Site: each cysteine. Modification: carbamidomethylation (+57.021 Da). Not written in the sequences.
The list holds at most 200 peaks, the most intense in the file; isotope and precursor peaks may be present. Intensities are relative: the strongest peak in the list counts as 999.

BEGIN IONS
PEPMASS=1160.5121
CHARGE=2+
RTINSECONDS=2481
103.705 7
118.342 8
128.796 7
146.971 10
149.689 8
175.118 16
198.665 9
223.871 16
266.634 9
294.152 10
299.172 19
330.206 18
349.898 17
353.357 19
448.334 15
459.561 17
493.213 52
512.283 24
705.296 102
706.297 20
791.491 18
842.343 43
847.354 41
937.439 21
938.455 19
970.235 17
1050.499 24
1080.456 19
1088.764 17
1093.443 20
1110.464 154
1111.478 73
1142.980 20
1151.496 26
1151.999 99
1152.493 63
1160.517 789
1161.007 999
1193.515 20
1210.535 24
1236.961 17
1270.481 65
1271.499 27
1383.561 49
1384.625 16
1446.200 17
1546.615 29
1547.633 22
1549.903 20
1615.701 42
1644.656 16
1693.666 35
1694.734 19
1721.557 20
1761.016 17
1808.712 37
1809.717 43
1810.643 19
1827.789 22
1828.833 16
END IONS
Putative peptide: GLQNVDFYLCPGNHPDASCR
Probability: 0.99
Error: -2.8 ppm; Share of listed intensity explained: 31%; Bond coverage: 11 of 19; Neutral mass: 2319.010 Da
Marked peaks: y1 = 175.118, b3 = 299.172, y4 = 493.213, b5 = 512.283, y6 = 705.296, y6 M+1 = 706.297, y7 = 842.343, y14^2 = 847.354, b8 = 937.439, b9 = 1050.499, y10-NH3 = 1093.443, y10 = 1110.464, p-H2O^2 = 1151.496, p-NH3^2 = 1151.999, p-NH3^2 M+1 = 1152.493, b10-NH3 = 1193.515, b10 = 1210.535, y11 = 1270.481, y12 = 1383.561, y13 = 1546.615, b14 = 1615.701, b15-H2O = 1694.734, y15 = 1808.712, y15 M+1 = 1809.717, b16 = 1827.789

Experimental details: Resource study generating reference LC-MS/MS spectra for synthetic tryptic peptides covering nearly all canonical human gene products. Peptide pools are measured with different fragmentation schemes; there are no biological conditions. Recorded for this sample: run type: standard. The spectra were recorded with HCD fragmentation. Sample: chemically synthesised peptides.